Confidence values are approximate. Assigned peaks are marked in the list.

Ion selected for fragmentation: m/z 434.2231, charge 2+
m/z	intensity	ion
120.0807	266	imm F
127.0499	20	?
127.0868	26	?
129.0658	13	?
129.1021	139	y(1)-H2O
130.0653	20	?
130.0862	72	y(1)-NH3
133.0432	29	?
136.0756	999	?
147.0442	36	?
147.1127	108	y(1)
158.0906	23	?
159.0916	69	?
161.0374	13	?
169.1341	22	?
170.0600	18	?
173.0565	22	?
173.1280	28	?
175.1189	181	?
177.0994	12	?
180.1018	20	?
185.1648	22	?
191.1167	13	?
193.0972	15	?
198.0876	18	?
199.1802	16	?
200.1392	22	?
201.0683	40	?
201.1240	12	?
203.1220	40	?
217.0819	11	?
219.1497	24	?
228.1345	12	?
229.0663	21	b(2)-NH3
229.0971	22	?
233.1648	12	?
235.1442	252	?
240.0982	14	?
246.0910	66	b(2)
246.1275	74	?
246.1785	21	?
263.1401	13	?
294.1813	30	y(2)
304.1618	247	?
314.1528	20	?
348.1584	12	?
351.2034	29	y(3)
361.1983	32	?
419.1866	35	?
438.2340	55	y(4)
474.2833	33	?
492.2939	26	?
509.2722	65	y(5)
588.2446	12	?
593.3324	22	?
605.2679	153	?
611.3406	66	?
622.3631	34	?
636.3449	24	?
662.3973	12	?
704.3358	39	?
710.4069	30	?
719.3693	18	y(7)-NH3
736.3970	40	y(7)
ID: MNIASGFK - 0.99
Modified residues: none; Molecular formula: C38H62N10O11S; Calculated monoisotopic mass: 866.4320 Da; Bonds covered: 7 of 7; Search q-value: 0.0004; Neutral mass: 866.432 Da; Order not shown by the fragments: none

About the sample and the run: The origin of the sample is Gallus gallus. Sample conditions: material: enrichment culture cell pellet from caecal digesta; treatment: 13C-labelled myo-inositol, 1 mM; dose: 1 mM; time: 8 hour incubation; medium: anaerobic minimal medium, 39 °C. Proteins were cut into peptides with trypsin. Fragmentation by HCD; spectra measured on Q Exactive HF.